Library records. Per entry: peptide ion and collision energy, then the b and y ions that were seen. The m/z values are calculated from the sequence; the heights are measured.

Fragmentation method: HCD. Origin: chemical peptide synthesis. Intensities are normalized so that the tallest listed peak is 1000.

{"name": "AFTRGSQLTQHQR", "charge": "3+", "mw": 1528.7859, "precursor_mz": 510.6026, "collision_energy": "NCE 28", "mzs": [175.12, 219.11, 220.62, 284.65, 303.18, 335.17, 374.69, 391.72, 431.23, 440.24, 476.26, 481.76, 499.26, 527.77, 545.79, 568.30, 605.82, 614.32, 620.32, 656.35, 669.34, 678.34, 729.88, 748.37, 782.43, 861.46, 962.51, 1090.56], "intensities": [232, 120, 189, 81, 335, 349, 188, 151, 109, 728, 24, 247, 232, 31, 18, 839, 78, 140, 109, 703, 1000, 138, 234, 885, 227, 375, 122, 142], "ion": ["y1+", "b2+", "y3++", "y4++", "y2+", "y5++", "b7++", "y6++", "b8++", "y3+", "b4+", "b9++", "y8++", "y9++", "b10++", "y4+", "y10++", "b11++", "b6+", "y11++", "y5+", "b12++", "y12++", "b7+", "y6+", "b8+", "b9+", "b10+"]}

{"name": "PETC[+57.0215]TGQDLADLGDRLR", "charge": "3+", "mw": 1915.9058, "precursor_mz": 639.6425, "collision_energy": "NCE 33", "mzs": [175.12, 222.66, 227.10, 288.20, 328.15, 365.22, 422.74, 444.30, 458.25, 488.18, 514.80, 572.31, 616.35, 636.34, 664.85, 715.37, 729.44, 795.39, 844.46, 845.91, 889.34, 910.43, 915.50, 1028.58], "intensities": [95, 75, 387, 36, 108, 321, 12, 128, 36, 23, 308, 82, 12, 28, 304, 329, 181, 328, 22, 1000, 33, 485, 20, 35], "ion": ["y1+", "y3++", "b2+", "y2+", "b3+", "y6++", "y7++", "y3+", "y8++", "b4+", "y9++", "y10++", "y5+", "y11++", "y12++", "y13++", "y6+", "y14++", "y7+", "y15++", "b8+", "y16++", "y8+", "y9+"]}

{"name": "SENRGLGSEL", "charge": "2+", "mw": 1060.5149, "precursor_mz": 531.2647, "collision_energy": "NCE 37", "mzs": [132.10, 217.08, 261.14, 331.12, 366.21, 401.20, 487.23, 544.25, 657.33, 714.35, 731.40, 801.38, 845.45, 930.43, 974.49], "intensities": [1000, 788, 60, 24, 18, 22, 300, 327, 452, 901, 71, 657, 351, 682, 30], "ion": ["y1+", "b2+", "y2+", "b3+", "y7++", "b8++", "b4+", "b5+", "b6+", "b7+", "y7+", "b8+", "y8+", "b9+", "y9+"]}

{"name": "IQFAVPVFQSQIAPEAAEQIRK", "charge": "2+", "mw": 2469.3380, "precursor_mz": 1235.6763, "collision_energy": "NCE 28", "mzs": [242.15, 303.21, 389.22, 460.26, 544.36, 559.32, 656.38, 673.40, 744.44, 755.45, 815.47, 858.46, 902.51, 956.52, 1006.05, 1030.57, 1041.57, 1041.57, 1112.61, 1115.10, 1117.60, 1225.69, 1245.66, 1353.75, 1358.75, 1429.78, 1440.78, 1568.84, 1715.91, 1814.98, 1912.03], "intensities": [314, 79, 268, 621, 63, 464, 28, 38, 49, 43, 69, 79, 49, 1000, 107, 36, 557, 557, 356, 173, 29, 128, 39, 62, 58, 70, 146, 130, 91, 48, 490], "ion": ["b2+", "y2+", "b3+", "b4+", "y4+", "b5+", "b6+", "y5+", "y6+", "b7+", "y7+", "y15++", "b8+", "y17++", "y18++", "b9+", "y9+", "y19++", "y10+", "y20++", "b10+", "y11+", "b11+", "y12+", "b12+", "b13+", "y13+", "y14+", "y15+", "y16+", "y17+"]}

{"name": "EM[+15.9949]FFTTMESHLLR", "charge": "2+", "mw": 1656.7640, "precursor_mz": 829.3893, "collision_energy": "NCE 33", "mzs": [175.12, 277.09, 288.20, 401.29, 424.15, 443.23, 493.76, 538.35, 544.28, 571.22, 617.82, 625.38, 672.27, 691.35, 754.42, 885.46, 986.51, 1087.56, 1234.62, 1381.69], "intensities": [244, 552, 170, 149, 237, 22, 43, 154, 82, 36, 77, 359, 13, 86, 358, 378, 729, 1000, 514, 443], "ion": ["y1+", "b2+", "y2+", "y3+", "b3+", "y7++", "y8++", "y4+", "y9++", "b4+", "y10++", "y5+", "b5+", "y11++", "y6+", "y7+", "y8+", "y9+", "y10+", "y11+"]}

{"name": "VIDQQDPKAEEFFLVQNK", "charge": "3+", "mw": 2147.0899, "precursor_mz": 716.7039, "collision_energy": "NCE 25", "mzs": [147.11, 213.16, 261.16, 301.19, 328.19, 374.72, 389.21, 448.26, 456.25, 462.74, 488.28, 498.26, 512.78, 562.78, 577.30, 584.30, 601.37, 627.30, 676.86, 699.33, 700.84, 725.39, 748.44, 774.37, 782.90, 796.38, 830.91, 846.93, 880.45, 895.50, 910.96, 924.48, 968.48, 995.52, 1024.55, 1025.02, 1124.56, 1153.59, 1224.63, 1253.60, 1400.67, 1449.77, 1547.74, 1564.80, 1660.82], "intensities": [13, 289, 57, 7, 66, 18, 76, 15, 35, 3, 126, 4, 2, 16, 3, 36, 122, 28, 12, 118, 36, 434, 109, 34, 57, 2, 23, 83, 6, 54, 92, 3, 1000, 5, 30, 110, 9, 14, 19, 18, 14, 38, 15, 3, 3], "ion": ["y1+", "b2+", "y2+", "y5++", "b3+", "y6++", "y3+", "y7++", "b4+", "b8++", "y4+", "b9++", "y8++", "b10++", "y9++", "b5+", "y5+", "b11++", "y11++", "b6+", "b12++", "y12++", "y6+", "b13++", "y13++", "b7+", "b14++", "y14++", "b15++", "y7+", "y15++", "b8+", "y16++", "b9+", "y8+", "y17++", "b10+", "y9+", "y10+", "b11+", "b12+", "y12+", "b13+", "y13+", "b14+"]}

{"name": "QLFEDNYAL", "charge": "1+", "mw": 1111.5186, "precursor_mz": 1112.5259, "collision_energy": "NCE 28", "mzs": [242.15, 389.22, 518.26, 633.29, 747.33, 910.39, 981.43], "intensities": [972, 1000, 662, 743, 692, 821, 671], "ion": ["b2+", "b3+", "b4+", "b5+", "b6+", "b7+", "b8+"]}

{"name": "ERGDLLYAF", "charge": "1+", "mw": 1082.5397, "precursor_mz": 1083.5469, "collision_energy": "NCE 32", "mzs": [237.12, 286.15, 343.17, 400.19, 458.20, 571.28, 684.37, 847.43, 918.47, 954.50], "intensities": [44, 190, 51, 56, 1000, 186, 166, 227, 431, 507], "ion": ["y2+", "b2+", "b3+", "y3+", "b4+", "b5+", "b6+", "b7+", "b8+", "y8+"]}

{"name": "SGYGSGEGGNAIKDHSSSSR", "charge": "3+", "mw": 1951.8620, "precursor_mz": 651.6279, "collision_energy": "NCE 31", "mzs": [145.06, 175.12, 308.12, 330.66, 365.15, 388.17, 436.22, 452.18, 452.22, 508.76, 523.25, 544.28, 601.30, 629.81, 638.24, 658.32, 660.31, 715.82, 722.84, 751.35, 775.33, 794.87, 823.38, 903.43, 904.91, 933.42, 1016.51, 1087.55], "intensities": [50, 12, 109, 23, 55, 12, 16, 19, 16, 21, 62, 29, 21, 51, 9, 324, 82, 9, 112, 475, 62, 405, 1000, 82, 95, 33, 33, 12], "ion": ["b2+", "y1+", "b3+", "y6++", "b4+", "y7++", "y4+", "b5+", "y8++", "y9++", "y5+", "y10++", "y11++", "y12++", "b7+", "y13++", "y6+", "b15++", "y14++", "y15++", "y7+", "y16++", "y17++", "y8+", "y18++", "y19++", "y9+", "y10+"]}

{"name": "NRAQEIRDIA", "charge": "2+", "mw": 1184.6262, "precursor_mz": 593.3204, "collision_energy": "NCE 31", "mzs": [203.14, 271.15, 300.15, 342.19, 434.74, 470.25, 474.27, 492.25, 536.30, 548.80, 587.35, 599.29, 712.37, 716.39, 844.45, 915.49], "intensities": [16, 115, 23, 24, 189, 68, 60, 1000, 20, 147, 531, 510, 110, 72, 124, 311], "ion": ["y2+", "b2+", "b5++", "b3+", "b7++", "b4+", "y4+", "b8++", "y9++", "b9++", "y5+", "b5+", "b6+", "y6+", "y7+", "y8+"]}